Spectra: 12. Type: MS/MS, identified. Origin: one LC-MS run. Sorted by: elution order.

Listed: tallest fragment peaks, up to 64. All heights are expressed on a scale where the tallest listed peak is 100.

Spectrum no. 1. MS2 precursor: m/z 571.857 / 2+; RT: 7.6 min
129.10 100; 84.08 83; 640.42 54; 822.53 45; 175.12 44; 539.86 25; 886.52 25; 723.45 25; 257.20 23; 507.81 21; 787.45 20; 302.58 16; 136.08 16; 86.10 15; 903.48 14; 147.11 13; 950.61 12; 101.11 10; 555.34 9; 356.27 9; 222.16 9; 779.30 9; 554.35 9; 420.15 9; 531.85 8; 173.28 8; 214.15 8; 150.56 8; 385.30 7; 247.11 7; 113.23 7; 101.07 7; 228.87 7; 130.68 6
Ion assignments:
175.12	y(1)
640.42	y(6)
787.45	y(7)
886.52	y(8)
507.81	y(9)++
257.20	b(2)
356.27	b(3)
723.45	y(7)-CH4SO
950.61	y(9)-CH4SO
101.11	a(1)
539.86	precursor-CH4SO++
84.08	Imm-K-NH3
Best hit: KKVM[Oxidation]PAVVVR (prob. 0.99)
Formula: C51H95N15O12S
Theoretical neutral mass: 1141.7005 Da
Backbone bonds with an ion: 5 of 9
Protein: 60S ribosomal protein L23 (ASPBRDRAFT_42558, A0A1L9UMC1)
Organism: Aspergillus brasiliensis

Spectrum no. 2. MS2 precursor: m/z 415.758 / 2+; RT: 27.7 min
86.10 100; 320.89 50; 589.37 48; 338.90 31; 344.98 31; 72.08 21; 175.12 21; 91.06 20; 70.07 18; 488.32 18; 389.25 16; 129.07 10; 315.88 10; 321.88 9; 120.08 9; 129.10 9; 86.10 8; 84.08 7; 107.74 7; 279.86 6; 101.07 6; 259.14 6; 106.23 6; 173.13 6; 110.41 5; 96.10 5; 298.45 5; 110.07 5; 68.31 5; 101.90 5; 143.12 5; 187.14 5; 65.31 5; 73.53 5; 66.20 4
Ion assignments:
175.12	y(1)
389.25	y(3)
488.32	y(4)
589.37	y(5)
129.07	b(2)
259.14	y(2)-NH3
101.07	a(2)
72.08	Imm-V
86.10	Imm-L/I
Best hit: GAITVITR (prob. 0.99)
Formula: C36H67N11O11
Theoretical neutral mass: 829.5022 Da
Backbone bonds with an ion: 5 of 7
Protein: Rieske domain-containing protein (ASPBRDRAFT_200894, A0A1L9U4J5)
Organism: Aspergillus brasiliensis

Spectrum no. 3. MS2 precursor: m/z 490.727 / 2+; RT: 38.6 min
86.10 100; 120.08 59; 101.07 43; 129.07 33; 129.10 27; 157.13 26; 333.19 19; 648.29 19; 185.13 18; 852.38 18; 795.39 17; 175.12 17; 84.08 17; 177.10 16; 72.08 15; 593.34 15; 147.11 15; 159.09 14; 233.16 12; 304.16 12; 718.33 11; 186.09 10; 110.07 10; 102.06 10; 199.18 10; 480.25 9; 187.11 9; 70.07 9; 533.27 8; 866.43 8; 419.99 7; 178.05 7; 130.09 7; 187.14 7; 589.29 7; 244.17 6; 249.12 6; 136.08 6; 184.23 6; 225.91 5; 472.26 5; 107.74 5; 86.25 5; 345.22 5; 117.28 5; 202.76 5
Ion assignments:
147.11	y(1)
333.19	y(2)
533.27	y(4)
648.29	y(5)
852.38	y(7)
129.07	b(2)
186.09	b(3)
129.10	y(1)-H2O
130.09	y(1)-NH3
101.07	a(2)
84.08	Imm-K-NH3
102.06	Imm-E
120.08	Imm-F
159.09	Imm-W
Best hit: GAGFDEAWK (prob. 0.99)
Formula: C45H61N11O14
Theoretical neutral mass: 979.4399 Da
Backbone bonds with an ion: 6 of 8
Protein: HypA-like protein (ASPBRDRAFT_45694, A0A1L9UCH5)
Organism: Aspergillus brasiliensis

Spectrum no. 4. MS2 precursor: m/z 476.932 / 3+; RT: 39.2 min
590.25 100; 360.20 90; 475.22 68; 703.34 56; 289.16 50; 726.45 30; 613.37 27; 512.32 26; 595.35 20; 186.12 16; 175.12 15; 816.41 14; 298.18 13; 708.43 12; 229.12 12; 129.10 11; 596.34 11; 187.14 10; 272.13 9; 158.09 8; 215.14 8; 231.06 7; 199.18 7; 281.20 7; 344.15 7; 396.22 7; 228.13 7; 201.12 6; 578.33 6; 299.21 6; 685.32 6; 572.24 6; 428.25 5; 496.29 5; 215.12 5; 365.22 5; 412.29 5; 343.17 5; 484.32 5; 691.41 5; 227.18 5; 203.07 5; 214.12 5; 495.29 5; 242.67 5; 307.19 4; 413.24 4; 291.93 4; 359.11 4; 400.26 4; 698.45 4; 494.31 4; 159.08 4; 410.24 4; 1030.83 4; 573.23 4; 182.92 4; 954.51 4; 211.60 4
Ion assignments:
175.12	y(1)
289.16	y(3)
360.20	y(4)
475.22	y(5)
590.25	y(6)
703.34	y(7)
816.41	y(8)
186.12	b(2)
299.21	b(3)
512.32	b(5)
613.37	b(6)
307.19	b(6)++
726.45	b(7)
158.09	y(1)-NH3
215.12	y(2)-NH3
272.13	y(3)-NH3
343.17	y(4)-NH3
572.24	y(6)-H2O
573.23	y(6)-NH3
685.32	y(7)-H2O
281.20	b(3)-H2O
396.22	b(4)-NH3
494.31	b(5)-H2O
495.29	b(5)-NH3
595.35	b(6)-H2O
596.34	b(6)-NH3
298.18	b(6)-H2O++
484.32	a(5)
698.45	a(7)
187.14	int TI-CO
199.18	int IL-CO
201.12	int VT
203.07	int DD-CO
214.12	int NV
215.14	int TI
227.18	int IL
228.13	int IN
229.12	int LD
231.06	int DD
344.15	int LDD
428.25	int INVT
Best hit: GKINVTILDDAGGR (prob. 0.99)
Formula: C60H105N19O21
Theoretical neutral mass: 1427.7732 Da
Backbone bonds with an ion: 10 of 13
Protein: Uncharacterized protein (ASPBRDRAFT_179032, A0A1L9UH85)
Organism: Aspergillus brasiliensis

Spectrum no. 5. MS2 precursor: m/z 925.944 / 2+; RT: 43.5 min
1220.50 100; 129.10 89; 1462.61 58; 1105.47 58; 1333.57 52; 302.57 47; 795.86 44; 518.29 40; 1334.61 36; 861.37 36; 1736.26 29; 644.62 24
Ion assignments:
1105.47	y(9)
1220.50	y(10)
1333.57	y(11)
1462.61	y(12)
795.86	y(13)++
518.29	b(4)
Best hit: IFKEIDEDTASYTYR (prob. 0.90)
Formula: C83H123N19O29
Theoretical neutral mass: 1849.8734 Da
Backbone bonds with an ion: 5 of 14
Protein: Fatty acid synthase subunit beta (ASPBRDRAFT_194025, A0A1L9UV02)
Organism: Aspergillus brasiliensis

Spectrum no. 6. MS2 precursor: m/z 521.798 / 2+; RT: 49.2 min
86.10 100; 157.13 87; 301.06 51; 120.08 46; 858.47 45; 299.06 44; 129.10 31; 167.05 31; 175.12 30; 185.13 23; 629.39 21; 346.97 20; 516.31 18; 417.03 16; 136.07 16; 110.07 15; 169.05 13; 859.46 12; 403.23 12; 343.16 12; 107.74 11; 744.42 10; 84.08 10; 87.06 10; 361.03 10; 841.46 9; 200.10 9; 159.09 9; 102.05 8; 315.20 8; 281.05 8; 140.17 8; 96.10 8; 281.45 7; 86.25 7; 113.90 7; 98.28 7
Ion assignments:
175.12	y(1)
403.23	y(3)
516.31	y(4)
629.39	y(5)
315.20	y(5)++
744.42	y(6)
858.47	y(7)
185.13	b(2)
157.13	a(2)
343.16	int IND
86.10	Imm-L/I
87.06	Imm-N
102.05	Imm-E
Best hit: AINDLLVER (prob. 0.99)
Formula: C45H79N13O15
Theoretical neutral mass: 1041.5819 Da
Backbone bonds with an ion: 6 of 8
Protein: Glutamate decarboxylase (ASPBRDRAFT_121266, A0A1L9UNV4)
Organism: Aspergillus brasiliensis

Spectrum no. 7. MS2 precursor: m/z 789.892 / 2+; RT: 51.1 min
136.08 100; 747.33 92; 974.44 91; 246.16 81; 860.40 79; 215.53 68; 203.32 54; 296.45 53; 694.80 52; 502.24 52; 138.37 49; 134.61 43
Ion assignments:
246.16	y(2)
747.33	y(7)
860.40	y(8)
974.44	y(9)
136.08	Imm-Y
Best hit: ITYNLNLSSPDDAR (prob. 0.90)
Formula: C67H107N19O25
Theoretical neutral mass: 1577.7686 Da
Backbone bonds with an ion: 4 of 13
Protein: CENP-V/GFA domain-containing protein (ASPBRDRAFT_116208, A0A1L9UY48)
Organism: Aspergillus brasiliensis

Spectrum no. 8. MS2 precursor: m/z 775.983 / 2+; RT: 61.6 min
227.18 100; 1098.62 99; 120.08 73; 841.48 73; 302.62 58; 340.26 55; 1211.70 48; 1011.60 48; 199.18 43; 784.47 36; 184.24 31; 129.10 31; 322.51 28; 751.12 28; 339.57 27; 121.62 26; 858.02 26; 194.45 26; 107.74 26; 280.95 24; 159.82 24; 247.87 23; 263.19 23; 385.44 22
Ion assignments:
784.47	y(7)
841.48	y(8)
1011.60	y(10)
1098.62	y(11)
1211.70	y(12)
227.18	b(2)
340.26	b(3)
199.18	a(2)
Best hit: ILLLSGIGPAAELKR (prob. 0.90)
Formula: C71H127N19O19
Theoretical neutral mass: 1549.9556 Da
Backbone bonds with an ion: 6 of 14
Protein: Glucose-methanol-choline oxidoreductase N-terminal domain-containing protein (ASPBRDRAFT_134278, A0A1L9U9G4)
Organism: Aspergillus brasiliensis

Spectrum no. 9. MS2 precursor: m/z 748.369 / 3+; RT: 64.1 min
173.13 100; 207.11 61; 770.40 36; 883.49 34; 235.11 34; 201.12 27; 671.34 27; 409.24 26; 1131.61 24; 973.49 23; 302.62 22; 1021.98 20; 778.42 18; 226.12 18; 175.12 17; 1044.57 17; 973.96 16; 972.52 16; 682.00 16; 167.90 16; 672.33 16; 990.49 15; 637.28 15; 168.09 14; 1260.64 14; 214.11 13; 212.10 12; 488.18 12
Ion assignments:
409.24	y(3)
671.34	y(5)
770.40	y(6)
883.49	y(7)
1021.98	y(17)++
201.12	b(2)
173.13	a(2)
212.10	int PN
488.18	int PNM[Oxidation]E
Best hit: TVPNM[Oxidation]ESEDVNKLVFDYVK (prob. 0.90)
Formula: C99H155N23O34S
Theoretical neutral mass: 2242.0828 Da
Backbone bonds with an ion: 5 of 18
Protein: Peptidase M20 dimerisation domain-containing protein (ASPBRDRAFT_37634, A0A1L9V3I0)
Organism: Aspergillus brasiliensis

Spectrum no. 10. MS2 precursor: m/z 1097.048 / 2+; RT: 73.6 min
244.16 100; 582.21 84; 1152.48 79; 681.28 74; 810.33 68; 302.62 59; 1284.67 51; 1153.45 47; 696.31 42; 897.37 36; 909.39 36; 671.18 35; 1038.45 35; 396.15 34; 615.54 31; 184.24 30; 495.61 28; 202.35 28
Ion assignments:
244.16	y(2)
1284.67	y(12)
396.15	b(3)
582.21	b(5)
681.28	b(6)
810.33	b(7)
909.39	b(8)
1038.45	b(9)
1152.48	b(10)
696.31	b(13)++
Best hit: [Acetyl]-SEHGEVEVENPAAAFQVLPK (prob. 0.90)
Formula: C97H149N25O33
Theoretical neutral mass: 2192.0750 Da
Backbone bonds with an ion: 9 of 19
Protein: Small ribosomal subunit protein uS7 domain-containing protein (ASPBRDRAFT_72734, A0A1L9URN2)
Organism: Aspergillus brasiliensis

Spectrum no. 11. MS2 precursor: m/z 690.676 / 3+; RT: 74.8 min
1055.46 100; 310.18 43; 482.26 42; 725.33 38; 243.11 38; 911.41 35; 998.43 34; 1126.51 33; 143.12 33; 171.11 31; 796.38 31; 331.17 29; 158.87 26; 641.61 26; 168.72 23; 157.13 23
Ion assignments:
310.18	y(2)
482.26	y(4)
796.38	y(7)
911.41	y(8)
998.43	y(9)
1055.46	y(10)
1126.51	y(11)
171.11	b(2)
143.12	a(2)
243.11	int NQ
Best hit: GLNQVFTALAGSDANETAYK (prob. 0.90)
Formula: C90H140N24O32
Theoretical neutral mass: 2069.0065 Da
Backbone bonds with an ion: 8 of 19
Protein: 4-aminobutyrate aminotransferase (ASPBRDRAFT_133004, A0A1L9UAE8)
Organism: Aspergillus brasiliensis

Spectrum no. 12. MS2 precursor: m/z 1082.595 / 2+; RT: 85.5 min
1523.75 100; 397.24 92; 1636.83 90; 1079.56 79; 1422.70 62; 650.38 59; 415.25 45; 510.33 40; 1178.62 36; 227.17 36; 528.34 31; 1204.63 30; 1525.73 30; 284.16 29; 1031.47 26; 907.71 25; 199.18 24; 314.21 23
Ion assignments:
650.38	y(6)
1079.56	y(10)
1178.62	y(11)
1422.70	y(13)
1523.75	y(14)
1636.83	y(15)
227.17	b(2)
415.25	b(4)
528.34	b(5)
397.24	b(4)-H2O
510.33	b(5)-H2O
199.18	a(2)
314.21	int SIL
Best hit: ILTSILTDEVSNLDSFGIVK (prob. 0.90)
Formula: C97H162N22O33
Theoretical neutral mass: 2163.1675 Da
Backbone bonds with an ion: 8 of 19
Protein: ER membrane protein complex subunit 1 (ASPBRDRAFT_150537, A0A1L9ULJ4)
Organism: Aspergillus brasiliensis

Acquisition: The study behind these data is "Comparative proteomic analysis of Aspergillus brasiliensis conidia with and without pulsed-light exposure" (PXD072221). Species of origin: Aspergillus brasiliensis CBS 101740. Sample conditions: strain: CBS 101740; material: conidia; treatment: pulsed light; dose: 1.24 J/cm2. Peptides were produced with trypsin as the protease. The spectra were recorded on Q Exactive HF.